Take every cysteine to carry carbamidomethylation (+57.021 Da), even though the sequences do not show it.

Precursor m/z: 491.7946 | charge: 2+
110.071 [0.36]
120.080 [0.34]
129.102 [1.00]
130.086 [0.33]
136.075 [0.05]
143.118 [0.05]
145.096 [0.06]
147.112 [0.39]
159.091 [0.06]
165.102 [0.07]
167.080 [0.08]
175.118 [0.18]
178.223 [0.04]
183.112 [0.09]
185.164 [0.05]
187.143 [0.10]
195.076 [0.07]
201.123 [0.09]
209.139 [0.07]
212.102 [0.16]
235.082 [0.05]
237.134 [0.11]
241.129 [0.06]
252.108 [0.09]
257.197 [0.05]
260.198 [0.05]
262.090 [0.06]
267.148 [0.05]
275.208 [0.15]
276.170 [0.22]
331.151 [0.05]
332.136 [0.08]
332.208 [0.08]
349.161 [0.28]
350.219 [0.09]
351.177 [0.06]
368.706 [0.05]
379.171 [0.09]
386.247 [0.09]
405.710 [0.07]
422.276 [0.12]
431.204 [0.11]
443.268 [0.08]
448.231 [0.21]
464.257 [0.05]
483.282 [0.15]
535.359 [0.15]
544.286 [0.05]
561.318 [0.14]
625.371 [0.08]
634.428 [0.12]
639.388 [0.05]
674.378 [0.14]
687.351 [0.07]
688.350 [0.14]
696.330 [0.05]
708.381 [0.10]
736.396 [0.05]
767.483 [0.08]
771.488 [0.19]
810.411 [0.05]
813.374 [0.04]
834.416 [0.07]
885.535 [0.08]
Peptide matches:
- PNHVIFKK (confident, 99%)
Modifications: none | Elemental formula: C47H75N13O10 | Monoisotopic mass: 981.5760 Da | Precursor error: -1.4 ppm | Bonds covered: 7 of 7 | From protein: S-arrestin (SAG, P10523) | Protein positions: 12-19 | Taxon: Homo sapiens | Order not shown by the fragments: none
Peaks accounted for:
* 147.112 = y1+
* 275.208 = y2+
* 422.276 = y3+
* 535.359 = y4+
* 634.428 = y5+
* 771.488 = y6+
* 386.247 = y6++
* 885.535 = y7+
* 443.268 = y7++
* 212.102 = b2+
* 349.161 = b3+
* 448.231 = b4+
* 561.318 = b5+
* 708.381 = b6+
* 129.102 = y1-H2O+
* 130.086 = y1-NH3+
* 257.197 = y2-H2O+
* 195.076 = b2-NH3+
* 331.151 = b3-H2O+
* 332.136 = b3-NH3+
* 431.204 = b4-NH3+
* 544.286 = b5-NH3+
* 483.282 = precursor-NH3++
* 209.139 = internal-HV-CO
* 237.134 = internal-HV
* 252.108 = internal-NH
* 276.170 = internal-FK
* 350.219 = internal-HVI
* 351.177 = internal-NHV
* 110.071 = immonium H
* 120.080 = immonium F

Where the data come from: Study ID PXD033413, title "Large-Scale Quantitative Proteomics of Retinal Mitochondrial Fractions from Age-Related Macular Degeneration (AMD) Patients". The biological source of the sample is Homo sapiens. The sample: material: retinal pigment epithelium, organelle-enriched fraction; clinical group: early AMD (Minnesota Grading System stage 2). Protein digestion was performed with trypsin. Mass spectrometer: Orbitrap Fusion Lumos.